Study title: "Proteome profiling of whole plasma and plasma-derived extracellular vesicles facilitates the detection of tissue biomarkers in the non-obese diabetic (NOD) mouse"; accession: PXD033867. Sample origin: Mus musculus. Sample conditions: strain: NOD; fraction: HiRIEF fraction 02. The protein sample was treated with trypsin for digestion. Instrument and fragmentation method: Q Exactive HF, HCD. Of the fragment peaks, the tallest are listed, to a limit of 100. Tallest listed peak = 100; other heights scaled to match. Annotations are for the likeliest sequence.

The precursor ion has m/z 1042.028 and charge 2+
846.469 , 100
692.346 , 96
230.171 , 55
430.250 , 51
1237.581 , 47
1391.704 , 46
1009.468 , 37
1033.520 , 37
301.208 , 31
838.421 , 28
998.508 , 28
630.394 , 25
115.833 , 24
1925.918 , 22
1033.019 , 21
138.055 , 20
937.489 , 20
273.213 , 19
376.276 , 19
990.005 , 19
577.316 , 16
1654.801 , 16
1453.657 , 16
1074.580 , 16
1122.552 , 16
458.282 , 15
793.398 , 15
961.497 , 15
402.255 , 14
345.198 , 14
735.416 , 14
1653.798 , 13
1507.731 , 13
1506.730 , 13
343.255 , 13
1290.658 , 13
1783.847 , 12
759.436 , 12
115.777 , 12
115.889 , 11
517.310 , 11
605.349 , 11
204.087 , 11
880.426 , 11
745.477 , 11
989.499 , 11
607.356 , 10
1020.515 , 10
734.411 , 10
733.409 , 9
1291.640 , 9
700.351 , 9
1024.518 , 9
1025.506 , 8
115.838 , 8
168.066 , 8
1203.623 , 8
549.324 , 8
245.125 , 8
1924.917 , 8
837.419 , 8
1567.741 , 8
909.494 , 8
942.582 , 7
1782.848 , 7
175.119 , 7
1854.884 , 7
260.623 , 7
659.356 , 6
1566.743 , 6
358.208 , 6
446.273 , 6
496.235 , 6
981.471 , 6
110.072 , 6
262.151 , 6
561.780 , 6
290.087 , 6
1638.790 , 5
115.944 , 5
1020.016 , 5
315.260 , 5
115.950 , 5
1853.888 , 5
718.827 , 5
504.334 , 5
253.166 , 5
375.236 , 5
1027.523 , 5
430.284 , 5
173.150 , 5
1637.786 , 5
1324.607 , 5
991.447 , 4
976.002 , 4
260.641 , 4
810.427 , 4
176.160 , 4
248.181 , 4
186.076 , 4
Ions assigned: 262.151: y2 +RS; 375.236: y3 +L; 446.273: y4 +A; 517.310: y5 +A; 630.394: y6 +I; 759.436: y7 +E; 846.469: y8 +S; 961.497: y9 +D; 1074.580: y10 +I; 1203.623: y11 +E; 1290.658: y12 +S; 1391.704: y13 +T; 1506.730: y14 +D; 1653.798: y15 +F; 1782.848: y16 +E; 301.208: b1 +(tmt)-A; 430.250: b2 +E; 577.316: b3 +F; 692.346: b4 +D; 793.398: b5 +T; 880.426: b6 +S; 1009.468: b7 +E; 1122.552: b8 +I; 1237.581: b9 +D; 1324.607: b10 +S; 1453.657: b11 +E; 1566.743: b12 +I; 1637.786: b13 +A; 989.499: b16 2+ +ALR; 245.125: y2-NH3; 358.208: y3-NH3; 273.213: a1; 402.255: a2; 549.324: a3; 981.471: a7; 1033.019: prec-H2O 2+; 1033.520: prec-NH3 2+; 230.171: cleaved tag; 990.005: b16 2+ 13C; 1507.731: y14 13C; 1567.741: b12 13C; 1638.790: b13 13C; 1654.801: y15 13C; 1783.847: y16 13C
Assignment: (tmt)-AEFDTSEIDSEIAALRS
Confidence: near certain
Lower-ranked matches: n/a
Modified residues: a TMT 6/10/11-plex tag on the N-terminus | Elemental formula: C86[13C]4H144N21[15N]O34 | Theoretical neutral mass: 2082.0320 Da | Backbone bonds with an ion: 16 of 16 | Protein: Mannose-binding protein C (Mbl2, P41317) | Observed mass: 2082.041 Da | Termini: one end was not made by the enzyme | Order not fixed by the main ion series: none